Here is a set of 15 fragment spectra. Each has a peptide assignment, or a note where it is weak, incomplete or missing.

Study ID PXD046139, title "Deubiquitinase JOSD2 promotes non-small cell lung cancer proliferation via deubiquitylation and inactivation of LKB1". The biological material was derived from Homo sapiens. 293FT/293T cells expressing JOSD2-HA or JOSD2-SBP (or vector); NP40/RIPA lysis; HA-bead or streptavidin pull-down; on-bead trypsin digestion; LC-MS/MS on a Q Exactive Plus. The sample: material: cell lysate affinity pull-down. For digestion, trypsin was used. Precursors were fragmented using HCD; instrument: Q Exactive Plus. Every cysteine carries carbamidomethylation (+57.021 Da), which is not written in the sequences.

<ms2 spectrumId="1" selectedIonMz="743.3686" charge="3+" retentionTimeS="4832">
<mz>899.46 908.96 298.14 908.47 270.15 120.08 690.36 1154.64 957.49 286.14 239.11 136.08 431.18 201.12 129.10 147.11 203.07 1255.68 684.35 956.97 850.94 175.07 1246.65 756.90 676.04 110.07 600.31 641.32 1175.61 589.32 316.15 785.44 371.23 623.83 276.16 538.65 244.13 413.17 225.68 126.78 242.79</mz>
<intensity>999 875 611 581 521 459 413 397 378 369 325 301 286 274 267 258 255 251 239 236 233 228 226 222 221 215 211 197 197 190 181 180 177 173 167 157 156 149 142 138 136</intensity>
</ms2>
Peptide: DSLDPSFT(-18.01)HAMQLLTAEIEK
Confidence in the match: 20%
Also possible: DSLDPS(-18.01)FTHAMQLLTAEIEK, 15%; anything else, 65%
These differ only in where the modification sits.
Measured neutral mass: 2227.084 Da
Ions assigned (first sequence): immonium H = 110.07, immonium F = 120.08, y1-H2O = 129.10, y1 = 147.11, a2 = 175.07, internal SL = 201.12, b2 = 203.07, y2 = 276.16, b3-H2O = 298.14, b3 = 316.15, y3-H2O = 371.23, b4-H2O = 413.17, b4 = 431.18, y5 = 589.32, y11^2 = 623.83, y6 = 690.36, y7-H2O = 785.44, y15^2 = 850.94, y16^2 = 899.46, y17^2 = 956.97, y11 = 1246.65

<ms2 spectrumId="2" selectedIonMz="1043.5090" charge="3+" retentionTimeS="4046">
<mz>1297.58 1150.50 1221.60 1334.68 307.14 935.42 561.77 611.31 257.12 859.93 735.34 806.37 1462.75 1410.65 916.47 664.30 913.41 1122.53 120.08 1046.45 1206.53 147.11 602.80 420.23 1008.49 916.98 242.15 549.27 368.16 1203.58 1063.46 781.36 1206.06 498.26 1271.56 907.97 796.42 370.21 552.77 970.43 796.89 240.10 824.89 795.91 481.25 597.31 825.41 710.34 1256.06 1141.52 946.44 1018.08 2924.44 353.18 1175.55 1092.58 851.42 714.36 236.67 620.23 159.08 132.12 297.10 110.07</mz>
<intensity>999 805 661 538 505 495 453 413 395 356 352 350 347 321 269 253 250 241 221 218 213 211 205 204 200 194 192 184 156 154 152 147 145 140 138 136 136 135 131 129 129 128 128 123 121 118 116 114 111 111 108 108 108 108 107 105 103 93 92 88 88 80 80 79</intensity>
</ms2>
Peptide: ELCAVHALNNVLQQQLFSQEAADEICK
Confidence in the match: 99%
Also possible: none
Matched intensity: 77%
Measured neutral mass: 3127.505 Da
Ions assigned: immonium H = 110.07, immonium F = 120.08, y1 = 147.11, internal LQ = 242.15, internal QQ = 257.12, y2 = 307.14, internal LQQ = 370.21, y3 = 420.23, internal LQQQ = 498.26, y4 = 549.27, b10-H2O^2 = 552.77, b10^2 = 561.77, b11-NH3^2 = 602.80, b11^2 = 611.31, y5 = 664.30, b6 = 710.34, y6 = 735.34, b7 = 781.36, b14^2 = 795.91, b14^2+i = 796.42, y7 = 806.37, y14-H2O^2 = 824.89, b15-NH3^2 = 851.42, b15^2 = 859.93, b16-NH3^2 = 907.97, b16^2 = 916.47, y8 = 935.42, b9 = 1008.49, y9-NH3 = 1046.45, y9 = 1063.46, b10 = 1122.53, y10 = 1150.50, b11-H2O = 1203.58, b11 = 1221.60, y11 = 1297.58, b12 = 1334.68, y12 = 1410.65, b13 = 1462.75

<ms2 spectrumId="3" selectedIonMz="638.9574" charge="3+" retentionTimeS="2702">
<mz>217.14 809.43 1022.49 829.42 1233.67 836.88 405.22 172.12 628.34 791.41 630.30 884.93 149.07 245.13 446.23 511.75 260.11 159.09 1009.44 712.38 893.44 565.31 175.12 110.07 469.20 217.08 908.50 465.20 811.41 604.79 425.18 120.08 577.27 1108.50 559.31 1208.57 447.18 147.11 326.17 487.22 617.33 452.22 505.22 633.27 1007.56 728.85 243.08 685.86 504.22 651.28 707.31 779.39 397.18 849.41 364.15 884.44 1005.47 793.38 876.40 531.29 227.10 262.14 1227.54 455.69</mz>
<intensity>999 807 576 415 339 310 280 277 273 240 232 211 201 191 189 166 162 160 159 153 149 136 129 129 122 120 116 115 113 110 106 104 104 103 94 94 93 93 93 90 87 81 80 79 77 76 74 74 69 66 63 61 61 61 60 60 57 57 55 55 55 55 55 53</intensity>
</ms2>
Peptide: M(+15.99)ISE(-18.01)FTWPNHDLPSDK
Confidence in the match: 45%
Also possible: M(+15.99)IS(-18.01)EFTWPNHDLPSDK, 25%; M(+15.99)ISEFT(-18.01)WPNHDLPSDK, 5%; anything else, 25%
These differ only in where the modification sits.
Measured neutral mass: 1913.850 Da
Ions assigned (first sequence): immonium H = 110.07, immonium F = 120.08, y1 = 147.11, immonium W = 159.09, y2 = 262.14, internal DLP = 326.17, y4 = 446.23, y9^2 = 511.75, y5 = 559.31, internal PNHDL = 577.27, y10^2 = 604.79, b6 = 707.31, y12^2 = 728.85, y7-H2O = 793.38, y9-NH3 = 1005.47, y9 = 1022.49, y10 = 1208.57

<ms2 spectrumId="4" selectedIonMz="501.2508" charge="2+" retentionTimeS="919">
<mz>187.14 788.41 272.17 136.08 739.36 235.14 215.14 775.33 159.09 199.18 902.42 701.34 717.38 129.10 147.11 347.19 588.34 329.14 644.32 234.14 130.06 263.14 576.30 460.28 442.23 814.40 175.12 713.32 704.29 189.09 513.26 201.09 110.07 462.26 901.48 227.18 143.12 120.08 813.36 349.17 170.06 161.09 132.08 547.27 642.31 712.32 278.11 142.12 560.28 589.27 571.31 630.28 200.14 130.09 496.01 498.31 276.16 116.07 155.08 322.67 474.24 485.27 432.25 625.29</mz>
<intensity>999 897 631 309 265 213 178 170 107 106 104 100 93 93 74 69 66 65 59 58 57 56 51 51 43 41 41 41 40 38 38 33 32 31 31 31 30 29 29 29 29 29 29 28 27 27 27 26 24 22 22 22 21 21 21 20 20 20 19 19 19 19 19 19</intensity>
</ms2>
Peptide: VYYNLDSK
Confidence in the match: 98%
Also possible: none
Matched intensity: 22%
Measured neutral mass: 1000.487 Da
Ions assigned: y1-H2O = 129.10, y1-NH3 = 130.09, immonium Y = 136.08, y1 = 147.11, y2 = 234.14, a2 = 235.14, b2 = 263.14, y3 = 349.17, y4 = 462.26, y5 = 576.30, y6 = 739.36, y7 = 902.42

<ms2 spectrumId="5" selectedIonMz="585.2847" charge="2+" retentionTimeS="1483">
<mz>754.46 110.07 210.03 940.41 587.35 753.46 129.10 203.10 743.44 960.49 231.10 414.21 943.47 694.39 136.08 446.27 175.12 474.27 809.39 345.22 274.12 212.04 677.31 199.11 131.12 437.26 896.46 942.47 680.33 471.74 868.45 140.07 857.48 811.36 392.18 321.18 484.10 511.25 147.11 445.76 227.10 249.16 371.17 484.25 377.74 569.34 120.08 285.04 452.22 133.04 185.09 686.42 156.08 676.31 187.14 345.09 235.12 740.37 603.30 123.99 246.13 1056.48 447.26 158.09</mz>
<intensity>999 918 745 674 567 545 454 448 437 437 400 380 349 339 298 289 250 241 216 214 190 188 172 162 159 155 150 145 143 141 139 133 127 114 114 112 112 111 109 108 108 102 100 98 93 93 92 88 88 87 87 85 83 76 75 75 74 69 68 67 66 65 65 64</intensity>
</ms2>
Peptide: ICSDPLINTH
Confidence in the match: 75%
Also possible: anything else, 25%
Measured neutral mass: 1168.555 Da
Ions assigned: immonium H = 110.07, immonium C(cam) = 133.04, y1 = 156.08, a2 = 246.13, b2 = 274.12, y3 = 371.17, y4 = 484.25, y6 = 694.39, y8 = 896.46, y9 = 1056.48

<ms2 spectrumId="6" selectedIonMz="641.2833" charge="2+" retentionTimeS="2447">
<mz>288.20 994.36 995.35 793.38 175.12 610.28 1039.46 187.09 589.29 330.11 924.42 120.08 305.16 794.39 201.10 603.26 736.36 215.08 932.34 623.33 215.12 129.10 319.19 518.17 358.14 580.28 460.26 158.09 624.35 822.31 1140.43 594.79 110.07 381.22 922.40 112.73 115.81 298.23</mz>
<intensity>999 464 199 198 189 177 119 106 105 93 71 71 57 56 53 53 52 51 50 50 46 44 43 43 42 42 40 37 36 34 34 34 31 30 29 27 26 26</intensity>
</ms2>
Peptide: M(+15.99)ID(-18.01)MGFEGDIR
Confidence in the match: 60%
Also possible: anything else, 40%
Measured neutral mass: 1280.552 Da
Ions assigned: immonium F = 120.08, y1-NH3 = 158.09, y1 = 175.12, y2 = 288.20, b3 = 358.14, y4 = 460.26, y5 = 589.29, y6 = 736.36, y7 = 793.38, b7 = 822.31, y8 = 924.42, b9 = 994.36

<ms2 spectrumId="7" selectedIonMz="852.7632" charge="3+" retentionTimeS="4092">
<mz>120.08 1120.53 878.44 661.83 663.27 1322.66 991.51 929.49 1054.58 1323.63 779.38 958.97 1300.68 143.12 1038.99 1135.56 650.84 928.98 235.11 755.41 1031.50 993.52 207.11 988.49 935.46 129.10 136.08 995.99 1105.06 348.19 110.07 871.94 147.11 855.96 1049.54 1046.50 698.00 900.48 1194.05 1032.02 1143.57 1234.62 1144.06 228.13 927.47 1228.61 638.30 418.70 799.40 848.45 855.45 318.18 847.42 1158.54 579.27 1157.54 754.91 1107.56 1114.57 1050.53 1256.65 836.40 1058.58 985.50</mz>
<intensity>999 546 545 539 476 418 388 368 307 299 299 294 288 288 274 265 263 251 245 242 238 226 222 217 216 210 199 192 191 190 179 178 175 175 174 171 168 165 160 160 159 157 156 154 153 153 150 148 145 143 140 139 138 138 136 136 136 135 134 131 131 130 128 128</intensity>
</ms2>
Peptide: AYLFAHAVDFVPSEENNLVGTLK with a sodium ion in place of a proton (+21.982 Da); the site is not settled
Confidence in the match: 40%
Also possible: anything else, 60%
Measured neutral mass: 2555.268 Da
Ions assigned: immonium H = 110.07, immonium F = 120.08, y1-H2O = 129.10, immonium Y = 136.08, y1 = 147.11, a2 = 207.11, b2 = 235.11, b3 = 348.19, y12^2 = 661.83, b8-H2O = 855.45, y17^2 = 927.47, b9 = 988.49, y18^2 = 995.99, y19^2 = 1031.50, y20^2 = 1105.06, a10 = 1107.56, b10 = 1135.56, b11 = 1234.62, y12 = 1322.66

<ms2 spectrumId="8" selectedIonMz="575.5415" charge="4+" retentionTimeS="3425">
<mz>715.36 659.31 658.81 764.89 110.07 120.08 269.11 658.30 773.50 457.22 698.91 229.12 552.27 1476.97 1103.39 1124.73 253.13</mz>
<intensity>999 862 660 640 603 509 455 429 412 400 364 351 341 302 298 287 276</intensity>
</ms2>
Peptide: MHEQQFAHPPLLVLNSFGPH
Confidence in the match: 90%
Also possible: none
Matched intensity: 76%
Measured neutral mass: 2298.137 Da
Ions assigned: immonium H = 110.07, immonium F = 120.08, y4^2 = 229.12, y2 = 253.13, b2 = 269.11, y4 = 457.22, y6 = 658.30, b11^2 = 658.81, b11^2+i = 659.31, b12^2 = 715.36, b13^2 = 764.89

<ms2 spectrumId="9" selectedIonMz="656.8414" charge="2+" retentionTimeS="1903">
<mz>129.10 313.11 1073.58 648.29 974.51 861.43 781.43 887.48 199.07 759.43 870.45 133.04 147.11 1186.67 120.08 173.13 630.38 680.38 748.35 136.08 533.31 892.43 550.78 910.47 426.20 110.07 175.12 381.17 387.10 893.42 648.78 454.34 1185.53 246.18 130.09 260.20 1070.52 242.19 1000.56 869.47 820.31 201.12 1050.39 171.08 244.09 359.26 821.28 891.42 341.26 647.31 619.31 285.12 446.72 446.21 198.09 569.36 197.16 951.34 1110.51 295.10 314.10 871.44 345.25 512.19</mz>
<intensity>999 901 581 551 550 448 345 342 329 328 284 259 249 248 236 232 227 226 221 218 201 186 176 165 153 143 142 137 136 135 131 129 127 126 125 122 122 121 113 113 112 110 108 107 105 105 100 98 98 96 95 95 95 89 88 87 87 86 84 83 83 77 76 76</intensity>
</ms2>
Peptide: (+26.02)-DGNIQEGDVVLK
Confidence in the match: 85%
Also possible: anything else, 15%
Matched intensity: 38%
Measured neutral mass: 1311.668 Da
Ions assigned: y1-H2O = 129.10, y1-NH3 = 130.09, y1 = 147.11, a2 = 171.08, b2 = 199.07, y2-H2O = 242.19, y2 = 260.20, a3 = 285.12, b3-H2O = 295.10, b3 = 313.11, y3-H2O = 341.26, y3 = 359.26, b4 = 426.20, y6 = 630.38, y7 = 759.43, y8-H2O = 869.47, y8-NH3 = 870.45, y8 = 887.48, y9 = 1000.56

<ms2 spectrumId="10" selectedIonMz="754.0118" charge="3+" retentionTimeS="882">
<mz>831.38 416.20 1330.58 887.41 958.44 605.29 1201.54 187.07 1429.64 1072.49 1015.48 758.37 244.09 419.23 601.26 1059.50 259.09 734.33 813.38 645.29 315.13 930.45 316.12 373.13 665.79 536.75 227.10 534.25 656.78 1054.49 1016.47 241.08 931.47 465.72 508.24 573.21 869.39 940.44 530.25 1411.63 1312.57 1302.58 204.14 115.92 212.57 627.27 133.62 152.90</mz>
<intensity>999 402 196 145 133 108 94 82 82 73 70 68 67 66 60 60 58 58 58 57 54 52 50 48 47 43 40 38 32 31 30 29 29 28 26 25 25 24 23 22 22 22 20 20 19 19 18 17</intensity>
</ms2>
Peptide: none found
Measured neutral mass: 2259.014 Da

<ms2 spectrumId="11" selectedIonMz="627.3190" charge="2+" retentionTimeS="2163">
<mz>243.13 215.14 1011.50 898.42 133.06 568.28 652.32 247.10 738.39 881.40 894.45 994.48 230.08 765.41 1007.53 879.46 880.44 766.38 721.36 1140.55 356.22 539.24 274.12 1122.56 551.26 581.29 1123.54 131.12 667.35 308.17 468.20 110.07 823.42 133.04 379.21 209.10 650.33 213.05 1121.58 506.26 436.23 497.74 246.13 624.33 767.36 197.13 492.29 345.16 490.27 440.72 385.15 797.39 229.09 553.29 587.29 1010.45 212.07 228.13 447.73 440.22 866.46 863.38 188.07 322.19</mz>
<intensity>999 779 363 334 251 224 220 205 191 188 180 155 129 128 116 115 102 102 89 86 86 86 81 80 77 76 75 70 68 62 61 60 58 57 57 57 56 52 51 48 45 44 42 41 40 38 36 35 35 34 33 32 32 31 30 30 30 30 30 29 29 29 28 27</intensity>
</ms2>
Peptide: LELCAVHALNN
Confidence in the match: 99%
Also possible: none
Matched intensity: 78%
Measured neutral mass: 1252.623 Da
Ions assigned: immonium H = 110.07, immonium C(cam) = 133.04, y1 = 133.06, internal HA = 209.10, a2 = 215.14, internal LN = 228.13, y2-H2O = 229.09, y2-NH3 = 230.08, b2 = 243.13, internal LC-CO = 246.13, y2 = 247.10, internal LC = 274.12, internal AVH = 308.17, internal HAL = 322.19, internal LCA = 345.16, b3 = 356.22, internal AVHA = 379.21, internal HALN = 436.23, b8^2 = 447.73, internal CAVH = 468.20, y9-NH3^2 = 497.74, y9^2 = 506.26, y5-NH3 = 551.26, y5 = 568.28, b5 = 587.29, y6-NH3 = 650.33, y6 = 667.35, y7-NH3 = 721.36, y7 = 738.39, b7 = 823.42, a8 = 866.46, y8-NH3 = 881.40, b8 = 894.45, y8 = 898.42, y9-NH3 = 994.48, b9 = 1007.53, y9 = 1011.50, b10 = 1121.58, y10 = 1140.55

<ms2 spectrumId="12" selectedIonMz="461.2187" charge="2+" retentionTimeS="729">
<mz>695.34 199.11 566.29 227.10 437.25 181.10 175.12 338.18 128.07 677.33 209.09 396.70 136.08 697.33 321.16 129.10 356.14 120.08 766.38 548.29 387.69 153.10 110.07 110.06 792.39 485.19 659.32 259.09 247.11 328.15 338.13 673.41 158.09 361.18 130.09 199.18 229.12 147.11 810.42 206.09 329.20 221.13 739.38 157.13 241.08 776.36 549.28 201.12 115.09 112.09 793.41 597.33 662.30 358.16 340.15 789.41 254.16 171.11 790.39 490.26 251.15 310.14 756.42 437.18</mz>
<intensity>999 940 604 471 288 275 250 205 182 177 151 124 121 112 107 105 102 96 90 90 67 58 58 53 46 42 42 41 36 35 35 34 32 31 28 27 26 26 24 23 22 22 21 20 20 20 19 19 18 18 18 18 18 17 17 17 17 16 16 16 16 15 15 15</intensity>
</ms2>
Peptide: (+26.02)-EAEEVYR
Confidence in the match: 70%
Also possible: anything else, 30%
Measured neutral mass: 920.423 Da
Ions assigned: immonium R-NH3 = 112.09, a1 = 128.07, immonium Y = 136.08, y1-NH3 = 158.09, y1 = 175.12, a2 = 199.11, internal EV-CO = 201.12, b2-H2O = 209.09, b2 = 227.10, internal EV = 229.12, internal EE-H2O = 241.08, internal EE = 259.09, y2-NH3 = 321.16, a3 = 328.15, b3-H2O = 338.13, y2 = 338.18, b3 = 356.14, internal EEV = 358.16, y3 = 437.25, b4 = 485.19, y4-H2O = 548.29, y4 = 566.29, y5-H2O = 677.33, y5 = 695.34, y6 = 766.38

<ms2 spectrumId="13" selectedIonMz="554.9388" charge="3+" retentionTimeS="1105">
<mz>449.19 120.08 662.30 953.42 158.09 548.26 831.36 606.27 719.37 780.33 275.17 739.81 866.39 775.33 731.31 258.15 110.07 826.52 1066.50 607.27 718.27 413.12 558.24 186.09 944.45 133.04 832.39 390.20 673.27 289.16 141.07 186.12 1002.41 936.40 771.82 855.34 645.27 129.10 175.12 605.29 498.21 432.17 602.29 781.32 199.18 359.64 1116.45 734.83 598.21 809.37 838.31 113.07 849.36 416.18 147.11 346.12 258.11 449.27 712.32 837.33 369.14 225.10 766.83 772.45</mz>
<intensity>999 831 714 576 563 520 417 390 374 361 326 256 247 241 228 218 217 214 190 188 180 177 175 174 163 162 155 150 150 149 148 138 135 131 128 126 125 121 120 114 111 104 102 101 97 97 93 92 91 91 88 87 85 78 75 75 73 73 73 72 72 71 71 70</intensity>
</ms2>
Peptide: DKECGQLLISEN(+0.98)QK
Confidence in the match: 98%
Also possible: none
Matched intensity: 17%
Measured neutral mass: 1661.795 Da
Ions assigned: y1-H2O = 129.10, immonium C(cam) = 133.04, y1 = 147.11, y2-NH3 = 258.15, y2 = 275.17, b6^2 = 359.64, y3 = 390.20, b7^2 = 416.18, y5 = 606.27, b7 = 831.36, b8 = 944.45

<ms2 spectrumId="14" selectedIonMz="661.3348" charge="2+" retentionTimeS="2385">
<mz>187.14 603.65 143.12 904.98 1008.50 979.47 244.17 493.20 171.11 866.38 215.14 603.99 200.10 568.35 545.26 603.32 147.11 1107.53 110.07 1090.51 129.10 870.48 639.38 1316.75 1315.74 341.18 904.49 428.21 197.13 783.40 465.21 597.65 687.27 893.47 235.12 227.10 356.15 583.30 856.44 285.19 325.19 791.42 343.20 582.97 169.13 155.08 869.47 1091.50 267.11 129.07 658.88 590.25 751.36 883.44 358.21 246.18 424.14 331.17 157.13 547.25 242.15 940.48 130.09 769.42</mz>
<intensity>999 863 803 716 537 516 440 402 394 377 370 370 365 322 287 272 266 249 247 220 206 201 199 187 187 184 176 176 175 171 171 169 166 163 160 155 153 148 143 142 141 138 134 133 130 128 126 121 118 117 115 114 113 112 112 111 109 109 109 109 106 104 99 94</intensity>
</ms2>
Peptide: TLQLDN(+0.98)NFEVK
Confidence in the match: 55%
Also possible: TLQLDNN(+0.98)FEVK, 40%
These differ only in where the modification sits.
Measured neutral mass: 1320.655 Da
Ions assigned (first sequence): y1-H2O = 129.10, y1-NH3 = 130.09, y1 = 147.11, a2 = 187.14, b2-H2O = 197.13, b2 = 215.14, y2 = 246.18, b3-H2O = 325.19, b3 = 343.20, y9-H2O^2 = 545.26, y6 = 751.36, y7 = 866.38, y8 = 979.47, y9-NH3 = 1090.51, y9 = 1107.53

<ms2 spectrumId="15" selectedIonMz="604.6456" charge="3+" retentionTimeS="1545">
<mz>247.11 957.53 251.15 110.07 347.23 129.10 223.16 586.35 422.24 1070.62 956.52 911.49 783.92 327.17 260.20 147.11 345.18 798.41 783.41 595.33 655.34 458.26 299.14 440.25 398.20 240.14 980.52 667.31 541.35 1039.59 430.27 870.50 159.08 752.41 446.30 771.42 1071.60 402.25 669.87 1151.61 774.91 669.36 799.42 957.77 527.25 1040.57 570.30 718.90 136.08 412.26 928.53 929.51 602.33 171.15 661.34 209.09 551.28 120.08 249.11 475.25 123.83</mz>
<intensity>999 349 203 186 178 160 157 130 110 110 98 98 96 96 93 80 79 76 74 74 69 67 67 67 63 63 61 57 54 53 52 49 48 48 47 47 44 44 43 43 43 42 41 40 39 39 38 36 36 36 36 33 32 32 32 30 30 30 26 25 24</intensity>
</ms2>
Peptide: KLETNPDIKPSNVEPM
Confidence in the match: 90%
Also possible: none
Matched intensity: 31%
Measured neutral mass: 1810.915 Da
Ions assigned: y2 = 247.11, internal PSN = 299.14, internal PSNV = 398.20, internal PSNVE = 527.25, b12^2 = 669.36, b12^2+i = 669.87, b13^2 = 718.90, b14-NH3^2 = 774.91, b14^2 = 783.41, b7 = 798.41, b8 = 911.49, b9 = 1039.59